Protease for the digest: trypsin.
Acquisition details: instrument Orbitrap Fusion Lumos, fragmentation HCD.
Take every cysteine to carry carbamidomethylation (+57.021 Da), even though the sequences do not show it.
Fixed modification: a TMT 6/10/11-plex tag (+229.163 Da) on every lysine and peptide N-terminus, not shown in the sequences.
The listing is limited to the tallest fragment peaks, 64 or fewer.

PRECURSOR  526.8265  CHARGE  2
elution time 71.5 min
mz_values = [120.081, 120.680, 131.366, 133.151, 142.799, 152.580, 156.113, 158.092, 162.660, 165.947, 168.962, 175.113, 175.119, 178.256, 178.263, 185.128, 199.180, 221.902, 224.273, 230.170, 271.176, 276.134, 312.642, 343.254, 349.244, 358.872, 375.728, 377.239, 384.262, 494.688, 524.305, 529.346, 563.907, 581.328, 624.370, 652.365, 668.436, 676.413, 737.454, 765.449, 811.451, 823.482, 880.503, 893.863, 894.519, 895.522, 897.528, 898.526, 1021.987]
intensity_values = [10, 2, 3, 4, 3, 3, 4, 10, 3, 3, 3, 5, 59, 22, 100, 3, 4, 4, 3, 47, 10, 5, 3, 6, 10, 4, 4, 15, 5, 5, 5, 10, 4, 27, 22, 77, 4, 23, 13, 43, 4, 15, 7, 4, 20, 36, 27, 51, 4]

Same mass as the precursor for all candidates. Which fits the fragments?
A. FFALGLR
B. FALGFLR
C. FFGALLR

Answer C: FFGALLR. b and y ion matches: 6 for A, 4 for B and 8 for C.

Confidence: firm, 99%
Explained peaks:
m/z 120.081: immonium F
m/z 158.092: y1-NH3
m/z 175.119: y1
m/z 185.128: internal AL
m/z 230.170: cleaved tag
m/z 271.176: y2-NH3
m/z 276.134: internal FGA
m/z 349.244: a1
m/z 377.239: b1
m/z 384.262: y3-NH3
m/z 524.305: b2
m/z 529.346: y5
m/z 581.328: b3
m/z 624.370: a4
m/z 652.365: b4
m/z 676.413: y6
m/z 737.454: a5
m/z 765.449: b5